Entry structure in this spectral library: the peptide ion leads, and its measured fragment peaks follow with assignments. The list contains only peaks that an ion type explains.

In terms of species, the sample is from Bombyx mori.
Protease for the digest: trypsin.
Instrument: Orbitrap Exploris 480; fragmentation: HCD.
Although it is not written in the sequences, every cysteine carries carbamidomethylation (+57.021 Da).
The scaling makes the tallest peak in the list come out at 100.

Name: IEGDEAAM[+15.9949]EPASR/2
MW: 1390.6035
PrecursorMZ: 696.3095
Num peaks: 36
173.06 9 int. GD
175.12 25 y1
201.09 6 int. EA
215.14 100 a2
219.08 4 int. AM[+15.9949]
243.13 68 b2
245.08 9 int. DE
262.15 6 y2
284.09 15 int. EGD-H2O
300.16 11 b3
302.10 20 int. EGD
316.12 7 int. DEA
333.19 5 y3
373.13 7 int. GDEA
413.22 8 y4-NH3
415.18 12 b4
430.24 76 y4
431.14 7 int. EGDE
559.29 30 y5
642.32 17 y6-CH4SO
706.32 40 y6
713.36 34 y7-CH4SO
777.36 63 y7
784.40 30 y8-CH4SO
848.40 46 y8
913.44 18 y9-CH4SO
959.43 4 y9-H2O
977.44 23 y9
1028.46 8 y10-CH4SO
1085.49 62 y11-CH4SO
1092.46 9 y10
1131.48 4 y11-H2O
1149.49 68 y11
1214.53 13 y12-CH4SO
1260.51 6 y12-H2O
1278.53 18 y12
Est. probability: 99%

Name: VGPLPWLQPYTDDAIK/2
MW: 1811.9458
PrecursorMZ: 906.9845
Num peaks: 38
155.08 12 int. GP
157.10 4 b2
159.09 8 Imm-W
183.15 50 int. PL-CO
211.14 10 int. PL
242.15 4 int. LQ
254.15 64 b3
256.15 22 int. PW-CO
260.20 6 y2
268.17 15 int. GPL
284.14 45 int. PW
331.24 7 y3
332.11 3 int. TDD
339.24 45 a4
367.24 9 b4
397.23 23 int. LPW
446.26 8 y4
477.20 4 int. PYTD
525.28 23 int. PWLQ
561.29 5 y5
592.23 8 int. PYTDD
622.37 4 a6
650.37 4 b6
662.34 8 y6
723.87 20 y12^2
763.46 4 b7
825.40 4 y7
891.51 5 b8
922.46 100 y8
1032.51 11 y9-H2O
1033.49 30 y9-NH3
1050.51 15 y9
1163.60 30 y10
1349.68 13 y11
1428.71 4 y12-H2O
1429.71 5 y12-NH3
1446.73 76 y12
1559.82 3 y13
Est. probability: 99%

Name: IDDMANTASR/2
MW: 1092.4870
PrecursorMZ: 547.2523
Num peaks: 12
175.12 46 y1
201.12 36 a2
229.12 24 b2
262.15 10 y2
344.15 49 b3
362.10 10 int. DDM
433.14 13 int. DDMA
434.24 15 y4
619.32 73 y6
750.36 41 y7
865.38 85 y8
980.41 100 y9
Est. probability: 99%